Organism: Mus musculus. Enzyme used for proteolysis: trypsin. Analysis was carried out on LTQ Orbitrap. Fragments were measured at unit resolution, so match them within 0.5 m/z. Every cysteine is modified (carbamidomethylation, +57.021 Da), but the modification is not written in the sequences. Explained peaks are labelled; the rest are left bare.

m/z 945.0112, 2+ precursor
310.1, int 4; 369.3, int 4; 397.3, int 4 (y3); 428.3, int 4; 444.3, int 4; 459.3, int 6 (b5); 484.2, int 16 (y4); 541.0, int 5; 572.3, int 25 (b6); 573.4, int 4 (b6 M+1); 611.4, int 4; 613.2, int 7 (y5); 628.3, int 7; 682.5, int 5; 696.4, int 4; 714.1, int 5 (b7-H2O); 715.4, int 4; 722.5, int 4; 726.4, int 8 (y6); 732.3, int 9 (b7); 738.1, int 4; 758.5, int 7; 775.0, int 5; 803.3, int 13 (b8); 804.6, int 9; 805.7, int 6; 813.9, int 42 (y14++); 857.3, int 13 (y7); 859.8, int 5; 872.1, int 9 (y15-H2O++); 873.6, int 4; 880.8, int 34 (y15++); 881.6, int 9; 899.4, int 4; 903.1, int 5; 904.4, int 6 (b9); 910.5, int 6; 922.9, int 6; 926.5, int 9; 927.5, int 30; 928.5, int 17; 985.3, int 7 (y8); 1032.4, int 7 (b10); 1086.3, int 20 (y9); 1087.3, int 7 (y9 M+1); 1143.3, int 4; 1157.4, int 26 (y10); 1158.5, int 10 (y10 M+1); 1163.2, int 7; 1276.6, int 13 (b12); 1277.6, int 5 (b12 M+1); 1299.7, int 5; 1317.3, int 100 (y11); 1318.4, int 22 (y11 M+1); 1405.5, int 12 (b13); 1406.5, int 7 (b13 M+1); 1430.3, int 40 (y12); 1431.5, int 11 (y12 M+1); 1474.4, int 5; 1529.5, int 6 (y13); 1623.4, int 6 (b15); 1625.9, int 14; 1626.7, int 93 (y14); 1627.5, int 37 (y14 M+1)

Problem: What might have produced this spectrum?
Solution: AGK(+6.02)PVICATQMLESMIK(+6.02), 0.99

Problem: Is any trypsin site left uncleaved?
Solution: Missed sites: 0.